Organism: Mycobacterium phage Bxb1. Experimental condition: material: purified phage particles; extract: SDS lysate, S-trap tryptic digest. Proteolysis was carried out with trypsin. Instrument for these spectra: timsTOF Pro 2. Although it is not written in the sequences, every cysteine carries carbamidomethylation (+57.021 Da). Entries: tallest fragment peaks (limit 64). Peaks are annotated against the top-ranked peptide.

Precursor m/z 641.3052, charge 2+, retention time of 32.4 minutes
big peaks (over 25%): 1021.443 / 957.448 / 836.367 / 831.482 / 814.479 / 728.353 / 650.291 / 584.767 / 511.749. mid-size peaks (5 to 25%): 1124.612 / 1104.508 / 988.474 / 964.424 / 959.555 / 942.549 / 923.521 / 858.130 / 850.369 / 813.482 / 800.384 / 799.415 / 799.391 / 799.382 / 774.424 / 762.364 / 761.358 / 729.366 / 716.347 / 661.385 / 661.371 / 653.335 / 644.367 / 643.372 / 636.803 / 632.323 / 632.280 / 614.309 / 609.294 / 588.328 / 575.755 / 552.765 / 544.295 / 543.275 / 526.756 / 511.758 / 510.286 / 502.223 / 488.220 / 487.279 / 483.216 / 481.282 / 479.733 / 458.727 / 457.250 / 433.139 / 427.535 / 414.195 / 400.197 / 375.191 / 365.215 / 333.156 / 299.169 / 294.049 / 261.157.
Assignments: y5 650.29, y6 836.37, y8 964.42, y9 1021.44, y10 2+ 584.77, b2 261.16, b6 632.32, b7 761.36, y4-CH4SO 457.25, y5-H2O 632.28, y9-CH4SO 957.45, y9-H2O 2+ 502.22, y10-CH4SO 2+ 552.77, y10-H2O 2+ 575.76, b6-H2O 614.31, int. FGGA 333.16
Best candidate: IFGGAWEQAM[Oxidation]R
Certainty: almost certain, 99%
Runners-up: n/a
Mods: oxidation on M10 | Theoretical neutral mass: 1280.5972 Da | Share of listed intensity explained: 35% | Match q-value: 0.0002 | Protein match: Portal protein (11, Q9B0B0) | Location: 367-377 | Organism: Mycobacterium phage | Neutral mass: 1280.596 Da